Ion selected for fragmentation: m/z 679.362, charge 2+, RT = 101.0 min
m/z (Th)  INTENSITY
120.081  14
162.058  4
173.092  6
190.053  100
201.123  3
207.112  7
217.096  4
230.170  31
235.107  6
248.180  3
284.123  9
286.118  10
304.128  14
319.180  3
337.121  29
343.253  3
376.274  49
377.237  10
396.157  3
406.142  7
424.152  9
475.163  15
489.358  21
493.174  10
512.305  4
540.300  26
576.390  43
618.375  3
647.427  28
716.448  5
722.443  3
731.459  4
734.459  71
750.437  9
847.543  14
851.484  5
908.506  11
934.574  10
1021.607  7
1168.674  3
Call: [Acetyl]-M[Oxidation]FSSISASLK[TMT6plex]
Certainty: almost certain, 99%
Modified residues: acetylation on the N-terminus, oxidation on M1 and a TMT 6/10/11-plex tag on K10
Calculated monoisotopic mass: 1356.7162 Da
Backbone bonds with an ion: 9 of 9
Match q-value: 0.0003
From protein: GH20817p (Dmel\CG1648, Q7K2P3)
Residues: 1-10
Species: Drosophila melanogaster
Precursor neutral mass: 1356.709 Da
Order taken from the database: none
Assignments:
  190.053 b1
  734.459 y5
  376.274 y1
  576.390 y3
  230.170 whole tag
  337.121 b2
  647.427 y4
  489.358 y2
  120.081 F immonium
  847.543 y6
  934.574 y7
  493.174 b4-H2O
  424.152 b3
  1021.607 y8
  406.142 b3-H2O
  207.112 int(FS-CO)
  235.107 int(FS)
  716.448 y5-H2O
  162.058 a1
  217.096 int(FS-H2O)
  396.157 a3
  1168.674 y9
  201.123 int(SI)

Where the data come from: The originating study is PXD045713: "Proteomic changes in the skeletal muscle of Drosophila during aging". The sample originates from Drosophila melanogaster. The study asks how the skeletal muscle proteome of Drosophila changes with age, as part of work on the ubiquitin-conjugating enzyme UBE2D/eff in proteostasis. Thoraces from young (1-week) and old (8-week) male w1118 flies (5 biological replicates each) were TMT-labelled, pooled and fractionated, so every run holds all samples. Protease used: trypsin. The instrument in this experiment was Orbitrap Fusion; ions were fragmented by HCD.